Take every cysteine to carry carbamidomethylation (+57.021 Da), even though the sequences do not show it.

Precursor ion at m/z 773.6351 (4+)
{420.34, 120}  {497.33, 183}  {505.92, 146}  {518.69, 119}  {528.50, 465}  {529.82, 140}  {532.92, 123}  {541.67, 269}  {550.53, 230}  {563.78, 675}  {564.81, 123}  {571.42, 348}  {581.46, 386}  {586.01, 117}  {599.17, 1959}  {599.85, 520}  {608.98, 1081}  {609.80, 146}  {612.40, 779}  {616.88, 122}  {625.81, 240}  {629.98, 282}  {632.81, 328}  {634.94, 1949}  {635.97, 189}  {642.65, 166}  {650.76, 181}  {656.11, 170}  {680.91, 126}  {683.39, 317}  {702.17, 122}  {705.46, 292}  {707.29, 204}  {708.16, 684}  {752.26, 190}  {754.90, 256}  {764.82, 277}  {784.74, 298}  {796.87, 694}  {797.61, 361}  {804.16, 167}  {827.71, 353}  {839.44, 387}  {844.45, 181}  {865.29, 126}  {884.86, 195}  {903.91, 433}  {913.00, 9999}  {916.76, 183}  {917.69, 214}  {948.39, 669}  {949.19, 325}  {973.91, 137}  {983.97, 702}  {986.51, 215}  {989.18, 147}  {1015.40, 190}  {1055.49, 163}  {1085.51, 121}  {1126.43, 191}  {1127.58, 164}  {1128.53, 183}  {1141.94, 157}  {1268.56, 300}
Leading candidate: AGS(ph)ATSSLDGGAAAAPARPSGPPPQVGAPLGTPK - long shot, 25% / AGSATS(ph)SLDGGAAAAPARPSGPPPQVGAPLGTPK - long shot, 25% / AGSATSS(ph)LDGGAAAAPARPSGPPPQVGAPLGTPK - long shot, 20% / AGSAT(ph)SSLDGGAAAAPARPSGPPPQVGAPLGTPK - long shot, 15%
Fragment annotation under the best match: 913.00 is y19 2+, 599.17 is b14 2+, 634.94 is b15 2+, 608.98 is y19 3+, 612.40 is y6, 839.44 is y9, 581.46 is y12 2+, 683.39 is y7, 1268.56 is b15, 629.98 is y13 2+

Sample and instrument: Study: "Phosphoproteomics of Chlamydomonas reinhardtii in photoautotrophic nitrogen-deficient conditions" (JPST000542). The sample: organism: Chlamydomonas reinhardtii; material: cells; genotype: wild type; medium: photoautotrophic, nitrogen-deficient, air with 5% CO2. The digest was prepared with trypsin. Mass spectrometer: LTQ Orbitrap. The fragment scans are low resolution (about ±0.5 m/z).